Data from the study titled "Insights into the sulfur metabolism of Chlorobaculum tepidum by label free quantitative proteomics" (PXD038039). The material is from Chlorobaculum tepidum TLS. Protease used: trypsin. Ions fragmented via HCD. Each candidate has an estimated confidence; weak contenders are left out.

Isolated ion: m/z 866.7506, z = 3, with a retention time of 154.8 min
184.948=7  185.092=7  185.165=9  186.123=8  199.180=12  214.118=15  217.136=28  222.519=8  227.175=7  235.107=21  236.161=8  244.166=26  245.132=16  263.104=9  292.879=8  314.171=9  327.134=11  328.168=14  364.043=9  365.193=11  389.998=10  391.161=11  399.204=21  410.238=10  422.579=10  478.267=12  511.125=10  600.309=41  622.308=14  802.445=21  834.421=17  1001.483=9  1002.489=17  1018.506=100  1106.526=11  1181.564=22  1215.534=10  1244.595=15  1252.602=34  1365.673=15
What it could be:
* LMTAVFDYYELAYPSPHPSPSGR 90%
PTMs: none
Formula: C120H172N28O35S
Matched intensity: 56%
Bond coverage: 6 of 22
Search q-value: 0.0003
From protein: site-specific DNA-methyltransferase (adenine-specific) (CT1729, Q8KBQ5)
Residues: 463-485
Peak labels: {"y10": 1018.506, "y6": 600.309, "y12": 1252.602, "a2": 217.136, "y11": 1181.564, "internal AY": 235.107, "b4-H2O": 399.204, "y8": 834.421, "b2": 245.132, "b3-H2O": 328.168, "internal YY": 327.134, "b10-H2O": 1215.534, "y10-NH3": 1001.483, "internal FD": 263.104, "internal ELA": 314.171, "internal PS": 185.092}